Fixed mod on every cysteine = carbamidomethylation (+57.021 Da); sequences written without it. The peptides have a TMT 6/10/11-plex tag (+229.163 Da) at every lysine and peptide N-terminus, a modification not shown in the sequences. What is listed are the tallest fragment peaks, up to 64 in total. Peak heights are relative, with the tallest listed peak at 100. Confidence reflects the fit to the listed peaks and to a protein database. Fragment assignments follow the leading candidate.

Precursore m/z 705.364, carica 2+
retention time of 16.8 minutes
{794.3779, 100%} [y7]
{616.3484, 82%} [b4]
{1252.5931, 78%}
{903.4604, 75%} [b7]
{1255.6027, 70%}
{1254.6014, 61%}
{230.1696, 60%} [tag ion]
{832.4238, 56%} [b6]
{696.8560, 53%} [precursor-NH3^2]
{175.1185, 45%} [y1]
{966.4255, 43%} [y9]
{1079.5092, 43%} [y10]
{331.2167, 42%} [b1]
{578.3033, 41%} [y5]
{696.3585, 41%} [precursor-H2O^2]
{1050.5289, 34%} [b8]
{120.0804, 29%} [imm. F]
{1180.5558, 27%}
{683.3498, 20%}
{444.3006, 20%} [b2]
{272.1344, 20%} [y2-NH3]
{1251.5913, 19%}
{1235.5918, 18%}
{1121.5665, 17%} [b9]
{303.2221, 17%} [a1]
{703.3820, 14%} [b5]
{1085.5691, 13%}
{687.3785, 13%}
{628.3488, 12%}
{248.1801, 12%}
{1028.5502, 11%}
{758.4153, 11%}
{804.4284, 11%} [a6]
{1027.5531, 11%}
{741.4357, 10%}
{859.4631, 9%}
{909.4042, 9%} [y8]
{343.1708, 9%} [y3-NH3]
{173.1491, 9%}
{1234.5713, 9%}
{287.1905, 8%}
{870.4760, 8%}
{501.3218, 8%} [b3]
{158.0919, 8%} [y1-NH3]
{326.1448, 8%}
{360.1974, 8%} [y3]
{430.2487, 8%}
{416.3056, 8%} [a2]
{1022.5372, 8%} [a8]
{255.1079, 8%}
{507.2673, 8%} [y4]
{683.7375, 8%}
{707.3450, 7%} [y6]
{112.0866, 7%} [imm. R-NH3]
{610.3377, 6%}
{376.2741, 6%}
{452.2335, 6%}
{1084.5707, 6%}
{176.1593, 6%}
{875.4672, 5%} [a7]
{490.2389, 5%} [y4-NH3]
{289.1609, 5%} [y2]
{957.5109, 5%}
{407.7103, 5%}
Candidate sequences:
#1 TLGDSEAFANR (confident)
Modifications: only the fixed ones; Chemical formula: C57[13C]4H97N16[15N]O21; Explained intensity: 65%; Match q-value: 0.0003; Protein: Importin N-terminal domain-containing protein (CTHT_0061850, G0SFF4); Residues: 843-853; Organism: Chaetomium thermophilum; Observed mass: 1408.713 Da

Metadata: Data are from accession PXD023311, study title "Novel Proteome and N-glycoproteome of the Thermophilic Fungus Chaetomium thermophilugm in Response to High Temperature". Source organism: Thermochaetoides thermophila. Experimental condition: strain: CGMCC 3.17990; material: mycelium; medium: CCM medium; time: 3 days growth; temperature: 30, 50 and 55 °C mixed in one TMT set; fraction: 11. Protein digestion was performed with trypsin. Run on Q Exactive Plus, fragmented with HCD.